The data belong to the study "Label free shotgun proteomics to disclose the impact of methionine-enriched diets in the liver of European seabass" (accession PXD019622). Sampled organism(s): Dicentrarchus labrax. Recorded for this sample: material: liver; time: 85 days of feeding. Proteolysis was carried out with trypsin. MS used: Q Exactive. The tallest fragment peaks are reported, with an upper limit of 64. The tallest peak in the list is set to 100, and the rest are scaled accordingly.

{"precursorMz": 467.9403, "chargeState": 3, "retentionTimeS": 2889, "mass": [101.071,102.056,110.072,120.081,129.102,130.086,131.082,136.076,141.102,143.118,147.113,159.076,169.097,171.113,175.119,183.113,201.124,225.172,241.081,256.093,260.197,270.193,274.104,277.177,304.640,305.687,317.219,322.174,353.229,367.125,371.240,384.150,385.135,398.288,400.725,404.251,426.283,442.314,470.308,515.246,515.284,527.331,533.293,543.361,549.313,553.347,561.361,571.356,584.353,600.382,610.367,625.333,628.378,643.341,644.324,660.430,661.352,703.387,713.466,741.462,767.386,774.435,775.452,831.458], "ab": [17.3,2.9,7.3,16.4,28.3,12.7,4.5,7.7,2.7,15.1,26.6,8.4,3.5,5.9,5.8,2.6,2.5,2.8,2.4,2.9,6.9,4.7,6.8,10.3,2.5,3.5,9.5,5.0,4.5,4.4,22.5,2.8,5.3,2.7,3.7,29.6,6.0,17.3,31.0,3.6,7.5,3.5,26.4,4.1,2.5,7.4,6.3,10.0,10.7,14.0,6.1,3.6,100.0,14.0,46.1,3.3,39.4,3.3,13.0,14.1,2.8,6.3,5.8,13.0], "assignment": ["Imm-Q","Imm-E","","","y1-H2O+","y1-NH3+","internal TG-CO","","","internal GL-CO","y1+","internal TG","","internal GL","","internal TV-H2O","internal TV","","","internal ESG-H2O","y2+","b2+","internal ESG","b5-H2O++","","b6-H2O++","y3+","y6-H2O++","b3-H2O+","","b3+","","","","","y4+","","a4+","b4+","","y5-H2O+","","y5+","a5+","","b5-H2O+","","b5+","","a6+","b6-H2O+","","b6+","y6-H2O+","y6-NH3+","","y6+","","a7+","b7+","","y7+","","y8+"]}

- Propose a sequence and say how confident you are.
  - RLTVTGLQESGLK: confident

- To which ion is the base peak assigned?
  m/z 628.378, ion b6+, the first 6 residues (RLTVTG), charge 1+.

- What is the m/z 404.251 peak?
  m/z 404.251, ion y4+, the last 4 residues (SGLK), charge 1+.